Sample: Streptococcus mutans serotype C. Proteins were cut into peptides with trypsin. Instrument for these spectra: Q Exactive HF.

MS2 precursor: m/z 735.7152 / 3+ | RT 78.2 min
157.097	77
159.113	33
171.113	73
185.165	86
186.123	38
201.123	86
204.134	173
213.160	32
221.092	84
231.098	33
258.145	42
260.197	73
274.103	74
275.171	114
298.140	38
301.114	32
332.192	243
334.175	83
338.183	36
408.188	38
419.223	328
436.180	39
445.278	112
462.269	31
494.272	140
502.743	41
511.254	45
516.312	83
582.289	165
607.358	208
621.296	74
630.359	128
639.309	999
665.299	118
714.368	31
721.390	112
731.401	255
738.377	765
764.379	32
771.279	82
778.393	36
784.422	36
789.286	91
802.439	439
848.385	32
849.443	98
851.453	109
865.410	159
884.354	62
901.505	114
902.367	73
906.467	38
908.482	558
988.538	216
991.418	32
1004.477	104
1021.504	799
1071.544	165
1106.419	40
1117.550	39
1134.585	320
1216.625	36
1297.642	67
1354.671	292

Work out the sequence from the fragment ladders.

With a charge of 3+, the precursor at m/z 735.7152 amounts to 2204.124 Da as a neutral molecule.

Starting from water plus a proton (19.018), the y series reads from the C-terminus:
y2 204.134: +185.116 = a gap (could be G + K, in either order)
y3 275.171: +71.037 = A
y4 332.192: +57.021 = G
y5 419.223: +87.031 = S
y6 582.289: +163.066 = Y
y7 639.309: +57.020 = G
y8 738.377: +99.068 = V
y9 851.453: +113.076 = L/I
y10 908.482: +57.029 = G
y11 1071.544: +163.062 = Y
MH+ exceeds the last y ion by 1133.59, corresponding to unidentified residues

b fragments, read from the N-terminus, starting with one proton (1.007):
b? 157.097: +156.090 = a gap (could be R, or G + V, in either order)
b? 258.145: +101.048 = T
b? 494.272: +236.127 = a gap (could be H + V, in either order)
b? 607.358: +113.086 = L/I
b? 721.390: +114.032 = N
b? 849.443: +128.053 = Q
b? 906.467: +57.024 = G
b? 1021.504: +115.037 = D
b? 1134.585: +113.081 = L/I
b? 1297.642: +163.057 = Y
b? 1354.671: +57.029 = G

That gives {156.090}T{236.127}LNQGDLYGLVGYSGA{185.116}; these steps do not settle the rest. Each L may be isoleucine.

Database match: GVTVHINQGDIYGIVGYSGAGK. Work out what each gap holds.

The gap of 156.090 is GV, calculated 156.090.
The gap of 236.127 is VH, calculated 236.127.
The gap of 185.116 is GK, calculated 185.116.
The peptide's calculated mass is 2204.123 Da.

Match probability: 99%
Identified fragments: 157.097 b2+; 171.113 internal GI; 185.165 internal IV-CO; 186.123 y2-H2O+; 201.123 internal VT; 204.134 y2+; 213.160 internal IV; 221.092 internal YG; 258.145 b3+; 275.171 y3+; 301.114 internal QGD; 332.192 y4+; 334.175 internal IYG; 338.183 internal TVH; 419.223 y5+; 494.272 b5+; 502.743 b10-NH3++; 511.254 b10++; 582.289 y6+; 607.358 b6+; 621.296 y7-H2O+; 639.309 y7+; 721.390 b7+; 738.377 y8+; 849.443 b8+; 851.453 y9+; 906.467 b9+; 908.482 y10+; 1004.477 b10-NH3+; 1021.504 b10+; 1071.544 y11+; 1117.550 b11-NH3+; 1134.585 b11+; 1297.642 b12+; 1354.671 b13+
Further peaks fit a co-eluting peptide: SGETEDSTIADISVATNAGQIK (3+, m/z 736.36): 260.197 y2+; 274.103 b3+; 445.278 y4+; 516.312 y5+; 630.359 y6+; 731.401 y7+; 802.439 y8+; 901.505 y9+; 988.538 y10+; 991.418 b10+